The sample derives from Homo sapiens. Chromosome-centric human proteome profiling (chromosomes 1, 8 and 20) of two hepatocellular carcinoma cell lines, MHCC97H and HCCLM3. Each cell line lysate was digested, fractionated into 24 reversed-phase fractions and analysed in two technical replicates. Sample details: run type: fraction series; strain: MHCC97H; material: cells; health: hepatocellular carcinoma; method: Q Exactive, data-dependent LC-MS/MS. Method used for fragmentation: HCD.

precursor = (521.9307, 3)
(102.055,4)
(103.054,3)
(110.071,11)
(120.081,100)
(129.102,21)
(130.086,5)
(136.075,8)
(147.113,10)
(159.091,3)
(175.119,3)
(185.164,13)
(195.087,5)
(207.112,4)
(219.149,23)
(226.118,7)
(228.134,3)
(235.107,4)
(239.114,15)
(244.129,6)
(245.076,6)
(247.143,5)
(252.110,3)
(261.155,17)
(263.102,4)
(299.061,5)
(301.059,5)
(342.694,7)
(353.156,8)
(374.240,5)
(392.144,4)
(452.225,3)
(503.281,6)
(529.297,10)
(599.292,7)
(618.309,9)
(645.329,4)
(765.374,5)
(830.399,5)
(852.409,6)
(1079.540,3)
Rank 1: FVTHNLSFDEINK - 0.99
PTMs: none
Chemical formula: C71H106N18O22
Theoretical neutral mass: 1562.7729 Da
Assignments: [(102.055, "imm(E)"), (110.071, "imm(H)"), (120.081, "imm(F)"), (129.102, "y1-H2O"), (130.086, "y1-NH3"), (147.113, "y1"), (207.112, "int. SF-CO"), (219.149, "a2"), (228.134, "int. NL"), (235.107, "int. SF"), (239.114, "int. TH"), (244.129, "y2-NH3"), (245.076, "int. DE"), (247.143, "b2"), (252.110, "int. HN"), (261.155, "y2"), (263.102, "int. FD"), (353.156, "int. THN"), (374.240, "y3"), (392.144, "int. FDE"), (452.225, "int. VTHN"), (503.281, "y4"), (599.292, "b5"), (618.309, "y5"), (765.374, "y6"), (852.409, "y7"), (1079.540, "y9")]